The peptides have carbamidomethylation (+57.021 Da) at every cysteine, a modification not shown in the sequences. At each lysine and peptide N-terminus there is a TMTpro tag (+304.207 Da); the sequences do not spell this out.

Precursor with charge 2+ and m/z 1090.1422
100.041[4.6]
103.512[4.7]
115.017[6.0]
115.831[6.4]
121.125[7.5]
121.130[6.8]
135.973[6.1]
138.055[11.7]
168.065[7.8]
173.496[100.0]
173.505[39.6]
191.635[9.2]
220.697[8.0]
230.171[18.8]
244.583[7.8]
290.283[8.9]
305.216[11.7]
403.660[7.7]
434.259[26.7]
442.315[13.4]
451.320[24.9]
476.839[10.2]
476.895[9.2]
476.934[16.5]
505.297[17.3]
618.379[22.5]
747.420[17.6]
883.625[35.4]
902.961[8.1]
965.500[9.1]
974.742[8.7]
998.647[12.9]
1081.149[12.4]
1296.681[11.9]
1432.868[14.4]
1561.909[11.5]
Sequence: EAIEGTYIDKK
Probability: 0.99
Chemical formula: C80[13C]21H166N16[15N]6O29
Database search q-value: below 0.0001
Annotated peaks: intact tag at 305.216, b1 at 434.259, y1 at 451.320, b2 at 505.297, b3 at 618.379, b4 at 747.420, y2 at 883.625, y3 at 998.647, p-H2O 2+ at 1081.149, b9 at 1296.681, y7 at 1432.868, y8 at 1561.909

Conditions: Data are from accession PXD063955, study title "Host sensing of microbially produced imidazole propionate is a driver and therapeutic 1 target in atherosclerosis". Species: Mus musculus. Cells lysed in 2% SDS/TCEP buffer with protease and phosphatase inhibitors, boiled, clarified; protein digested and analysed by LC-MS/MS on an Orbitrap Fusion, likely isobaric-labelled multiplexes with peptide fractions. Proteins were subjected to digestion with trypsin. Acquisition: HCD on Orbitrap Fusion.